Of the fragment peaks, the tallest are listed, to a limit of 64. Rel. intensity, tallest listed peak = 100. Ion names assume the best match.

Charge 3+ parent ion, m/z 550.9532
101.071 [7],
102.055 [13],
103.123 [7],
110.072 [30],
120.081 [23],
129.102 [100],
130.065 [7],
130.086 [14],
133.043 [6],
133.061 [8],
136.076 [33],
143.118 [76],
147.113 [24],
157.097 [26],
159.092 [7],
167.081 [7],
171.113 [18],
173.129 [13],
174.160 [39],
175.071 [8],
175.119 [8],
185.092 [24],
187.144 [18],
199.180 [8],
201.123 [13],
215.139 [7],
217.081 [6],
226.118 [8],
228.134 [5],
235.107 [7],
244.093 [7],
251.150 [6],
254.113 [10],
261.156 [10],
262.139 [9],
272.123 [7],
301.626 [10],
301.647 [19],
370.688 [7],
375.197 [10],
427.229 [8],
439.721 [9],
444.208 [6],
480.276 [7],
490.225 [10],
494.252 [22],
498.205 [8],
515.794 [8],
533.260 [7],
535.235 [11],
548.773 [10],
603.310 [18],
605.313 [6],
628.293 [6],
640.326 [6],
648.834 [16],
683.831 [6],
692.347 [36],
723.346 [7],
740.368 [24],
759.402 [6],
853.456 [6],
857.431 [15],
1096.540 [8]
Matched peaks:
mz,ion
102.055,E immonium
110.072,H immonium
129.102,y1-H2O
130.086,y1-NH3
143.118,a2
147.113,y1
171.113,b2
254.113,int PSS-H2O
261.156,y2
272.123,int PSS
370.688,y6²⁺
375.197,y3
427.229,y7²⁺
444.208,int SLNE
490.225,y4
494.252,y13³⁺
548.773,y9²⁺
603.310,y5
605.313,y10²⁺
628.293,int PSSLNE
648.834,y11²⁺
683.831,y12-NH3²⁺
692.347,y12²⁺
723.346,y6-NH3
740.368,y6
853.456,y7
1096.540,y9
Peptide call: GLPSSLNELHLDNNK, probability 99%
Modifications: none
Chemical formula: C70H115N21O25
Precursor error: +0.3 ppm
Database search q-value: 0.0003
Stretches of unproven order: G1-L2, N7-E8

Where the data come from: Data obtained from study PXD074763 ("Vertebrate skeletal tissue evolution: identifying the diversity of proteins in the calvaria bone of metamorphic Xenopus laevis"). Species sampled: Xenopus laevis. Conditions of this sample: material: calvaria bone (frontoparietal); time: stage NF60 (metamorphic tadpole). The proteins had been digested by trypsin. Setup: Q Exactive HF-X, HCD.